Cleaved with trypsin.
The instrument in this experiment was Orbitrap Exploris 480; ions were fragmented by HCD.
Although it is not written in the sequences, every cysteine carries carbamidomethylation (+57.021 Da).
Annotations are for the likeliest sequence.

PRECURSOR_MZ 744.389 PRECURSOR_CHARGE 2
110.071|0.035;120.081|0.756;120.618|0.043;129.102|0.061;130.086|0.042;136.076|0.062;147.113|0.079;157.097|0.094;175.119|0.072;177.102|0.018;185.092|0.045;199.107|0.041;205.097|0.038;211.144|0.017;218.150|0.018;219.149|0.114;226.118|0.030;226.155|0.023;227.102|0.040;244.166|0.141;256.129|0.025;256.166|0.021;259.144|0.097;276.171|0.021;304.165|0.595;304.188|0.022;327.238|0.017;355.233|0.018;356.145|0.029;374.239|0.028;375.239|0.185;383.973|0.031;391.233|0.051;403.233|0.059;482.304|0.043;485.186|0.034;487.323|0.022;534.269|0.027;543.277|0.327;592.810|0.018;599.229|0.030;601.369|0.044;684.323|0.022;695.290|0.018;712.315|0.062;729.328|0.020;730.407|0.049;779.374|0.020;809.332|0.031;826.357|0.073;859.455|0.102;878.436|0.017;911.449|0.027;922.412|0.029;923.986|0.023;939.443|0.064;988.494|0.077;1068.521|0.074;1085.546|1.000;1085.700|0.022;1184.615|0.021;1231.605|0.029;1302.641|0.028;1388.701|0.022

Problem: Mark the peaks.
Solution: y1 +K 147.113 | y3 +NI 374.239 | y4 +L 487.323 | y5 +N 601.369 | y6 +E 730.407 | y7 +E 859.455 | y8 +E 988.494 | y9 +P 1085.546 | y9++ 543.277 | y10 +V 1184.615 | y10++ 592.810 | y12 +GF 1388.701 | b2 +VG 157.097 | b3 +F 304.165 | b4 +V 403.233 | y1-NH3 130.086 | y9-NH3 1068.521 | y9-H2O++ 534.269 | a2 129.102 | a3 276.171 | a4 375.239 | internal-GF-CO 177.102 | internal-PE-CO 199.107 | internal-GF 205.097 | internal-PE 227.102 | internal-PEE 356.145 | internal-PEEE 485.186 | internal-PEEEN 599.229 | internal-PEEENL 712.315 | imm F 120.081

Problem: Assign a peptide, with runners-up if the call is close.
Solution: VGFVPEEENLNIK [almost certain, 99%]

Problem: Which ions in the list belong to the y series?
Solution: y1, y3, y4, y5, y6, y7, y8, y9, y10 and y12.

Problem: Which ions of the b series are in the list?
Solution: b2, b3 and b4.